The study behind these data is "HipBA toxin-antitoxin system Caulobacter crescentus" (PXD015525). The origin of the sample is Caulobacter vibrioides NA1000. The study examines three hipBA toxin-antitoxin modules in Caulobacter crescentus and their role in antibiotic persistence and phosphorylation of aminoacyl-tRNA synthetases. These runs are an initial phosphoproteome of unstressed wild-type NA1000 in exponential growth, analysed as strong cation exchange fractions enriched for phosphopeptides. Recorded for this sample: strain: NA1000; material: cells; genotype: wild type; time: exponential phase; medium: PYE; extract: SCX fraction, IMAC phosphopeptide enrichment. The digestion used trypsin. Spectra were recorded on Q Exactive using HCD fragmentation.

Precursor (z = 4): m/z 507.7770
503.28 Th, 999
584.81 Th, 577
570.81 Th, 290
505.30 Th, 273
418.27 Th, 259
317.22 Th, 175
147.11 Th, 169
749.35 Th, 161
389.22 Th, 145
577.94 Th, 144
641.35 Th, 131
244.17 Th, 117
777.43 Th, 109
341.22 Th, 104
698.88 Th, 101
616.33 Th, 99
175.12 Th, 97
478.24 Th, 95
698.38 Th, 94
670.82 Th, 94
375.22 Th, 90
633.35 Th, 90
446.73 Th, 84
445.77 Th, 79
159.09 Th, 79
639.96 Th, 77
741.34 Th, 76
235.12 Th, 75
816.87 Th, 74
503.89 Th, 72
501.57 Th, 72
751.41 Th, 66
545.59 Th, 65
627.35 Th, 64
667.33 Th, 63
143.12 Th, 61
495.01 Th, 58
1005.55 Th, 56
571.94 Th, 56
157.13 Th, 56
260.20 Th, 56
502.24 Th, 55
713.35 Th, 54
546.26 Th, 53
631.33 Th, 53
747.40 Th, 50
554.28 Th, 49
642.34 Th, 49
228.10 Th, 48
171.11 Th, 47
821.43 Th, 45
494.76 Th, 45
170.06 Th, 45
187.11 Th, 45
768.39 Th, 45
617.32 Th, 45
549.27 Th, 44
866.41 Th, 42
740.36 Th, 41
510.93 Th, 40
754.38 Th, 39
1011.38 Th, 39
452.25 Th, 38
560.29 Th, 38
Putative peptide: LATRPTHLDYLNQSTGLK
Est. probability: 99%
Other contenders: nothing close
PTMs: none | Formula: C89H146N26O28 | Matched intensity: 55% | Backbone bonds with an ion: 11 of 17 | Protein: YciI-like protein (CCNA_00067, A0A0H3C3P4) | Position in protein: 19-36 | Protein's organism: Caulobacter vibrioides
Ion assignments:
147.11 y1
260.20 y2
317.22 y3
418.27 y4
505.30 y5
633.35 y6
747.40 y7
777.43 b7
389.22 b7(2+)
445.77 b8(2+)
1005.55 b9
503.28 b9(2+)
584.81 b10(2+)
641.35 b11(2+)
698.38 b12(2+)
616.33 y6-NH3
617.32 y11-H2O(2+)
494.76 b9-NH3(2+)
157.13 a2
143.12 int(GL-CO)
171.11 int(GL)
698.88 b12(2+) M+1